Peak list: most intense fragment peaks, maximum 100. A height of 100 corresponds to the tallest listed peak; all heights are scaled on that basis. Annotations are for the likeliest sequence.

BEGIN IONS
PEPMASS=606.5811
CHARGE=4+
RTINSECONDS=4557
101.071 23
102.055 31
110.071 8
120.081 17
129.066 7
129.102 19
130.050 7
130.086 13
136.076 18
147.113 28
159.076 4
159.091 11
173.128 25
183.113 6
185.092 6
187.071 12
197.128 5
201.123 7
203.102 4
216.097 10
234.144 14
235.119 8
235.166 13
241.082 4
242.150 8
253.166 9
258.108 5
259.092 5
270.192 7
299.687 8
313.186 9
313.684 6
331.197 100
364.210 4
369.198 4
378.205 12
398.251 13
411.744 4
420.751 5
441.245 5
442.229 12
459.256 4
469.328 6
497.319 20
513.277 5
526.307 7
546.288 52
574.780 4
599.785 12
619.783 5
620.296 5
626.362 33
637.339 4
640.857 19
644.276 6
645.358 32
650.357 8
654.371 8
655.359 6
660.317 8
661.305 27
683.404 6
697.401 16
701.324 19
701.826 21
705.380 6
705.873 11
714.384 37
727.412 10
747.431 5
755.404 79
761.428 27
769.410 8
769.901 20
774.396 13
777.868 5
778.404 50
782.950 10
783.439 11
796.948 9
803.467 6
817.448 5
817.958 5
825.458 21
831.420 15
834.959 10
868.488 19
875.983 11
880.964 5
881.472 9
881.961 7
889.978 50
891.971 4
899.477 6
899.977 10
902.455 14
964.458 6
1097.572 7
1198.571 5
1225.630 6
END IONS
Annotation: 147.113 = y1 | 234.144 = y2 | 331.197 = y3 | 459.256 = y4 | 546.288 = y5 | 645.358 = y6 | 774.396 = y7 | 831.420 = y8 | 902.455 = y9 | 650.357 = y12^2 | 714.384 = y13^2 | 834.959 = y15^2 | 899.477 = y16^2 | 270.192 = b2 | 398.251 = b3 | 497.319 = b4 | 626.362 = b5 | 313.684 = b5^2 | 755.404 = b6 | 378.205 = b6^2 | 868.488 = b7 | 640.857 = b10^2 | 697.401 = b11^2 | 761.428 = b12^2 | 796.948 = b13^2 | 825.458 = b14^2 | 889.978 = b15^2 | 129.102 = y1-H2O | 130.086 = y1-NH3 | 313.186 = y3-H2O | 441.245 = y4-H2O | 442.229 = y4-NH3 | 705.380 = y13-H2O^2 | 705.873 = y13-NH3^2 | 769.410 = y14-H2O^2 | 769.901 = y14-NH3^2 | 253.166 = b2-NH3 | 369.198 = b6-H2O^2 | 881.472 = b15-NH3^2 | 727.412 = a6 | 129.066 = int AG | 159.076 = int GE-CO | 185.092 = int PS | 187.071 = int GE | 216.097 = int SQ | 241.082 = int EE-H2O | 242.150 = int LQ | 258.108 = int AGE | 259.092 = int EE | 513.277 = int RQVE | 526.307 = int LQQR | 101.071 = imm Q | 102.055 = imm E | 899.977 = y16^2 M+1
Interpretation: LRQVEELQQRIQAGEVSQPSK
Estimated confidence: almost certain, 99%
PTMs: none | Molecular formula: C102H175N33O35 | Matched intensity: 68% | Bonds covered: 19 of 20 | Residues whose order the peaks leave open: L1-R2

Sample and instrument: Origin (species): Homo sapiens. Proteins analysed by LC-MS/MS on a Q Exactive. Sample details: method: Q Exactive, LC-MS/MS. The protease here was trypsin. MS/MS fragmentation: HCD.